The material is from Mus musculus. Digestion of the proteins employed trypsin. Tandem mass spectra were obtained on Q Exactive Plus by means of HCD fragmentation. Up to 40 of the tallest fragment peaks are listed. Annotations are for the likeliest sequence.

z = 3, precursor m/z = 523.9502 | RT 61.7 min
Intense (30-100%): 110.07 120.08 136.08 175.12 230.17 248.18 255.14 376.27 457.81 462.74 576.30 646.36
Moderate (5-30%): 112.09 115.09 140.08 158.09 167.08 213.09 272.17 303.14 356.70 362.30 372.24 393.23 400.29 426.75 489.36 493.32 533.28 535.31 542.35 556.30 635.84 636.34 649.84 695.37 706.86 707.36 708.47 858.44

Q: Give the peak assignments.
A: 175.12 (y1), 272.17 (y2), 533.28 (y4), 646.36 (y5), 858.44 (y7), 393.23 (b1), 556.30 (b2), 356.70 (b3(2+)), 462.74 (b5(2+)), 576.30 (b7(2+)), 649.84 (b8(2+)), 158.09 (y1-17), 255.14 (y2-17), 695.37 (b3-17), 213.09 (int PD), 112.09 (imm(R-17)), 120.08 (imm(F)), 136.08 (imm(Y)), 230.17 (intact tag)

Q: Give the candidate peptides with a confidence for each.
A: [TMT6plex]-YYRPDLNFPR (0.99)

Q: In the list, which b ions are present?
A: b1, b2, b3, b5, b7 and b8.

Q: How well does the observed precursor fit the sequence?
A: Using the theoretical m/z of 523.9507, one obtains an error of -0.9 ppm.